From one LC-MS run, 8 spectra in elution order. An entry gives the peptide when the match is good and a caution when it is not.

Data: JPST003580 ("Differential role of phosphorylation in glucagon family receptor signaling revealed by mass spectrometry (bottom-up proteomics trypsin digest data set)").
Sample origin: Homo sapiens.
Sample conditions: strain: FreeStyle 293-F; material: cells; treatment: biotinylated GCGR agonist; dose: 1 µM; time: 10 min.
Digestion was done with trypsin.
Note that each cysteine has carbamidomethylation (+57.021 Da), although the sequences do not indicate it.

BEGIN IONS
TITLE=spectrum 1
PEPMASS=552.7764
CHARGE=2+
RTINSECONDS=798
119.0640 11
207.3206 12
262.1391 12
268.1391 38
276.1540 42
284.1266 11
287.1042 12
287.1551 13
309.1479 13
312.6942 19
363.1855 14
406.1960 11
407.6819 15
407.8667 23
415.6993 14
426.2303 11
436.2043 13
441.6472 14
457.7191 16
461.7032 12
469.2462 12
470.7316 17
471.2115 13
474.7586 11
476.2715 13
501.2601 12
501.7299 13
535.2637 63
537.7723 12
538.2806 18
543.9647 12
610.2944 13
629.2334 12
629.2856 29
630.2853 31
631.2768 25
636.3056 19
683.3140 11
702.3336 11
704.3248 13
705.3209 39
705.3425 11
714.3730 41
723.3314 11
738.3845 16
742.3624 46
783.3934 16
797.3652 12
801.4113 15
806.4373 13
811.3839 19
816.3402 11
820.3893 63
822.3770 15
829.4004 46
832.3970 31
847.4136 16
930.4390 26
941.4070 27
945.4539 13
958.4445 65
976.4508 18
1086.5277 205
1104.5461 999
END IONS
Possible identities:
- QRPSCLSEK (confidence 99%)
Marked peaks:
268.1391: b2-NH3
276.1540: y2
363.1855: y3
406.1960: b7-H2O++
469.2462: b4
471.2115: b8-NH3++
476.2715: y4
629.2856: b5
636.3056: y5
705.3209: y6-H2O
714.3730: a6
723.3314: y6
742.3624: b6
811.3839: b7-H2O
820.3893: y7
829.4004: b7
941.4070: b8-NH3
958.4445: b8
1104.5461: p

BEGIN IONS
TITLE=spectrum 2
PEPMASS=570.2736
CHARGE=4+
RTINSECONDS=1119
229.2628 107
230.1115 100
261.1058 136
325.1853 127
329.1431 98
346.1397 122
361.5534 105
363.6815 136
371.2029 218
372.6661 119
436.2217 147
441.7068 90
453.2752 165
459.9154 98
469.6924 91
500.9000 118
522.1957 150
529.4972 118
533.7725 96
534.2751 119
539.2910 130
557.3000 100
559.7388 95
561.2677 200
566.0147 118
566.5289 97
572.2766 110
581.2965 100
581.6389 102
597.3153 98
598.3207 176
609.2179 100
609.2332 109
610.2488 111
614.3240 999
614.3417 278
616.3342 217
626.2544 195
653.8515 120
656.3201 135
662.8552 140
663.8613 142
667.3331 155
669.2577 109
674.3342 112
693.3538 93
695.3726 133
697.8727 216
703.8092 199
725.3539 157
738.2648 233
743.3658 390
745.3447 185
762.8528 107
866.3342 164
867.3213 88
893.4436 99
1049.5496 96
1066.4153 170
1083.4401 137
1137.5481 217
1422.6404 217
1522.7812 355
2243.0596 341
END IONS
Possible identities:
- QEHSGSEEAQKPNLEGSVSHK (confidence 99%)
Marked peaks:
230.1115: a2
261.1058: b5-H2O++
325.1853: internal PNL
329.1431: internal EAQ
363.6815: y7-NH3++
371.2029: y3
522.1957: b5-NH3
534.2751: y10++
539.2910: y5-H2O
557.3000: y5
566.0147: p-NH3++++
598.3207: y11++
609.2332: b6-NH3
614.3240: y6
626.2544: b6
653.8515: y12-NH3++
674.3342: y19+++
697.8727: y13++
725.3539: y7-H2O
738.2648: b7-NH3
743.3658: y7
866.3342: b8-H2O
867.3213: b8-NH3
1049.5496: y10-H2O
1066.4153: b10-NH3
1083.4401: b10
1422.6404: b13

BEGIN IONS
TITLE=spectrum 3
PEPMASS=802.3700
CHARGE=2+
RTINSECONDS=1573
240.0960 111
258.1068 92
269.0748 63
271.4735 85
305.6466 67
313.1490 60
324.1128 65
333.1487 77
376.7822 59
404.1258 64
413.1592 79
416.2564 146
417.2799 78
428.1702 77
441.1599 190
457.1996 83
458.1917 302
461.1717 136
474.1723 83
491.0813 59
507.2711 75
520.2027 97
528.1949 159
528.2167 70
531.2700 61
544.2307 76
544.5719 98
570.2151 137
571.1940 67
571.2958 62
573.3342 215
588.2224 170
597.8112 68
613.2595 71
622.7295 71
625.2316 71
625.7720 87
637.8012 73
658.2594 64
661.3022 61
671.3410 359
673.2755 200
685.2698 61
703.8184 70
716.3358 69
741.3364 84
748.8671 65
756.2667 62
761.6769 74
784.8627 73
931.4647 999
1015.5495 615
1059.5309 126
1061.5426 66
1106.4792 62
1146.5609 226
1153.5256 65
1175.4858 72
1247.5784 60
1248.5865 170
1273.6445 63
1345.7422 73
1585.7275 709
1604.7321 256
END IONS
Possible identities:
- QEAESQPCTSTLPR (confidence 90%)
Marked peaks:
240.0960: b2-H2O
258.1068: b2
313.1490: internal SQP
441.1599: b4-NH3
458.1917: b4
528.1949: b5-NH3
573.3342: y5
673.2755: b6
931.4647: y8
1059.5309: y9
1146.5609: y10

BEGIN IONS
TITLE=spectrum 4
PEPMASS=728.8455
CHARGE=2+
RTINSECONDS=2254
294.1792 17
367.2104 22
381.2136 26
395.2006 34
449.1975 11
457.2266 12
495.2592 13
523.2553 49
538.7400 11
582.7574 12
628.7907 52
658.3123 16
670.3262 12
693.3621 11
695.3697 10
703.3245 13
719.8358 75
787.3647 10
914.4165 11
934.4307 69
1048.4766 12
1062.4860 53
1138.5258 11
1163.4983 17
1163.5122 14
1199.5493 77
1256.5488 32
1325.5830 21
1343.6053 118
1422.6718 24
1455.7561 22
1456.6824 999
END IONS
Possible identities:
- LSGHQFENYSFK (confidence 99%)
Marked peaks:
294.1792: y2
367.2104: a4
381.2136: y3
395.2006: b4
523.2553: b5
538.7400: b9++
628.7907: y10++
658.3123: y5
670.3262: b6
719.8358: p-H2O++
787.3647: y6
934.4307: y7
1062.4860: y8
1163.5122: b10
1199.5493: y9
1256.5488: y10
1325.5830: y11-H2O
1343.6053: y11
1456.6824: p

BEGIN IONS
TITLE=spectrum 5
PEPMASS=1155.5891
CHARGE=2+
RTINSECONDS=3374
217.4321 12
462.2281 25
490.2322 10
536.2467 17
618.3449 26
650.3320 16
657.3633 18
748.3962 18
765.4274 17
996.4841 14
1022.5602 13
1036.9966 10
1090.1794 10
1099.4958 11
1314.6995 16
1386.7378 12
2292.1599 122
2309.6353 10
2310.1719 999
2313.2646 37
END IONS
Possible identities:
- QGNGPVLVCAPSNIAVDQLTEK (confidence 60%)
- something unlisted (confidence 40%)
Marked peaks:
536.2467: b6-NH3
618.3449: y5
748.3962: b8-NH3
765.4274: b8
996.4841: b10
1314.6995: y12
2310.1719: p

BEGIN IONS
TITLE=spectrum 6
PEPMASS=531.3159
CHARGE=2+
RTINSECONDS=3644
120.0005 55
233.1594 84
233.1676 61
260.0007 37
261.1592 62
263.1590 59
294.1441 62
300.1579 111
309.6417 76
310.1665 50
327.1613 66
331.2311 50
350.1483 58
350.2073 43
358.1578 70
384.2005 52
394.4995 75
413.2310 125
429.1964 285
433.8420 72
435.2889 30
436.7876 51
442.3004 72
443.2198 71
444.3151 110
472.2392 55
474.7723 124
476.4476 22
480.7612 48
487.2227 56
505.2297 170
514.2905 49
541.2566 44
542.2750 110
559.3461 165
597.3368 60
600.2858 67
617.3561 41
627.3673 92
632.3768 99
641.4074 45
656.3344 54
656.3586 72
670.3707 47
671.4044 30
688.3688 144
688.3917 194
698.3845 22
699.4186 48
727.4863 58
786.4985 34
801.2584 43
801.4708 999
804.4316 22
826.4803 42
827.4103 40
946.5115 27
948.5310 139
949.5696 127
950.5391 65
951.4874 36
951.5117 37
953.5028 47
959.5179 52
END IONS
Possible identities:
- LFIEDLAIK (confidence 99%)
Marked peaks:
233.1676: a2
261.1592: b2
331.2311: y3
358.1578: internal IED
429.1964: internal EDLA
444.3151: y4
474.7723: y8++
505.2297: internal FIED
559.3461: y5
670.3707: y6-H2O
688.3917: y6
801.4708: y7
948.5310: y8

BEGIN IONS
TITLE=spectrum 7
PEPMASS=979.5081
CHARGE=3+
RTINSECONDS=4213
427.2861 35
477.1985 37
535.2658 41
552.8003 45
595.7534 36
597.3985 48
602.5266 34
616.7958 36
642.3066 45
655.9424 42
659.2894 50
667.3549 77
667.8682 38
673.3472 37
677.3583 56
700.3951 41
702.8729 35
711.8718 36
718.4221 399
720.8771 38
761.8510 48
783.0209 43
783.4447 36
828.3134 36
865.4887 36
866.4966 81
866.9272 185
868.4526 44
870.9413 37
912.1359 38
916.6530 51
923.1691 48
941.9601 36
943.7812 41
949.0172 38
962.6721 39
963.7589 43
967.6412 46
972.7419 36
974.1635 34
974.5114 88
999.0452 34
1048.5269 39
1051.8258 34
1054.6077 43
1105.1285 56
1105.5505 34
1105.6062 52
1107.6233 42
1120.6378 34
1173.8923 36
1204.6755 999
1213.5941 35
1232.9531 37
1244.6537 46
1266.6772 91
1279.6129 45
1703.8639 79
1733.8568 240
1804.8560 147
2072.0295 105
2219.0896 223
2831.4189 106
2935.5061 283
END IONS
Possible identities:
- LEGLVLTHQQFSSYEPELFPGLIYR (confidence 90%)
Marked peaks:
477.1985: internal SYEP
667.3549: y11++
677.3583: b12++
711.8718: b13-H2O++
718.4221: y6
720.8771: b13++
865.4887: y7
866.9272: b15++
1107.6233: y9
1204.6755: y10
1266.6772: b11
2072.0295: b18
2219.0896: b19

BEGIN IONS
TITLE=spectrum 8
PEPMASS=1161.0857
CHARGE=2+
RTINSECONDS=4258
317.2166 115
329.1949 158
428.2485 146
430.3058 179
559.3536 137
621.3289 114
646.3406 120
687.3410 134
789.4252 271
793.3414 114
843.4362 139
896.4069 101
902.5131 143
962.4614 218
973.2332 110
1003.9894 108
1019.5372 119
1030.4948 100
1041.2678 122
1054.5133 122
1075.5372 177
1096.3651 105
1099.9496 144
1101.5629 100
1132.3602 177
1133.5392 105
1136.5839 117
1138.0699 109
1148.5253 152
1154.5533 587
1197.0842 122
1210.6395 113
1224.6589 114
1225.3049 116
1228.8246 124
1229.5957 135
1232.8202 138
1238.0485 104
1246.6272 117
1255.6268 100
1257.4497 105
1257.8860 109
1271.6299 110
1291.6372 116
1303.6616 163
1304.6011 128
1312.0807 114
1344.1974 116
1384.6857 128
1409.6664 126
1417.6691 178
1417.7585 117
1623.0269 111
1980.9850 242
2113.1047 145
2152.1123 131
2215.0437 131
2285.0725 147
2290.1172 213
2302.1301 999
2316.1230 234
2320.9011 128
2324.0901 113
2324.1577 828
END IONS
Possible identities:
- LNLSSFNELDILCNEEILGK (confidence 90%)
Marked peaks:
317.2166: y3
428.2485: b4
430.3058: y4
559.3536: y5
962.4614: y8
1075.5372: y9
1133.5392: b10
1229.5957: b11-NH3
1246.6272: b11
1303.6616: y11
1980.9850: y17